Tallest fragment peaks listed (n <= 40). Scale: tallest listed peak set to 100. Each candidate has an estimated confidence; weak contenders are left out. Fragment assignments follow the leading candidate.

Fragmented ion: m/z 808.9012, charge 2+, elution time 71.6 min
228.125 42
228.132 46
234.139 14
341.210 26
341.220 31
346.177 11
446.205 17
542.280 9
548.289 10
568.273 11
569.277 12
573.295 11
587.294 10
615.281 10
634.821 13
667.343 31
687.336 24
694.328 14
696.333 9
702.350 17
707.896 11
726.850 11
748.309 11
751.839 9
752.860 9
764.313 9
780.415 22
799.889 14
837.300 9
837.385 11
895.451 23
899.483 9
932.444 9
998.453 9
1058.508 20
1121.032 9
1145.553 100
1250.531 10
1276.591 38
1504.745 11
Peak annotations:
| m/z | ion |
|---|---|
| 1145.553 | y10 |
| 228.132 | b2 |
| 1276.591 | y11 |
| 667.343 | y6 |
| 341.220 | b3 |
| 895.451 | y8 |
| 780.415 | y7 |
| 1058.508 | y9 |
| 446.205 | internal NIMS |
| 799.889 | p-H2O 2+ |
| 568.273 | y5 |
| 837.385 | b7 |
| 932.444 | b8-H2O |
Interpretation: INIMSYDLVNGYSK
Match probability: 0.99
Other possibilities: none close
Mods: none | Molecular formula: C72H113N17O23S | Explained intensity: 52% | Bond coverage: 8 of 13 | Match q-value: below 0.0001 | Source protein: chitinase (SAMN05444388_102313, A0A1M5IZ07) | Residues: 200-213 | Taxon: Flavobacterium johnsoniae | Stretches of unproven order: I1-N2, N10-K14

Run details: The material is from Flavobacterium johnsoniae. Conditions of this sample: medium: CYE medium. Peptides were generated by digestion with trypsin. Measurements were performed with timsTOF Pro as the instrument.